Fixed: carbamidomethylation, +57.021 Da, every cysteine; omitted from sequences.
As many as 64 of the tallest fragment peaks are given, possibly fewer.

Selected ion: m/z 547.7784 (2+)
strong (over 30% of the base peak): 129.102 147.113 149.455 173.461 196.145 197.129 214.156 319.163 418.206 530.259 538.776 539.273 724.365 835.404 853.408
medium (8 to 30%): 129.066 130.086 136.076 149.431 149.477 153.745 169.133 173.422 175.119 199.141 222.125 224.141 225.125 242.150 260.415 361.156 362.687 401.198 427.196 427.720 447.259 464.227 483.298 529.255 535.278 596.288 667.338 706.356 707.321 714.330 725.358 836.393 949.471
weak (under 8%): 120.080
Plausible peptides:
* QIEGGYKGDK [0.99]
Modified residues: none
Elemental formula: C47H75N13O17
Calculated mass: 1093.5404 Da
Precursor error: +1.7 ppm
Cleavages seen: 6 of 9
Source protein: Putative K(+)-stimulated pyrophosphate-energized sodium pump (hppA, Q8RHJ2)
Organism: Fusobacterium nucleatum
Ion assignments: y1-18 129.10, y1-17 130.09, Y immonium 136.08, y1 147.11, a2 214.16, b2-18 224.14, b2-17 225.13, b2 242.15, y3 319.16, y7^2 362.69, y8-18^2 418.21, y4 447.26, precursor-18^2 538.78, precursor-17^2 539.27, y6 667.34, y7-18 706.36, y7 724.37, y8-18 835.40, y8-17 836.39, y8 853.41, y9-17 949.47

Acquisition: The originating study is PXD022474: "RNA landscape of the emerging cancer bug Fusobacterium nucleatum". The sample material stems from Fusobacterium nucleatum subsp. nucleatum ATCC 23726. Proteolytic enzyme: trypsin. Fragmentation by HCD; spectra measured on Orbitrap Fusion.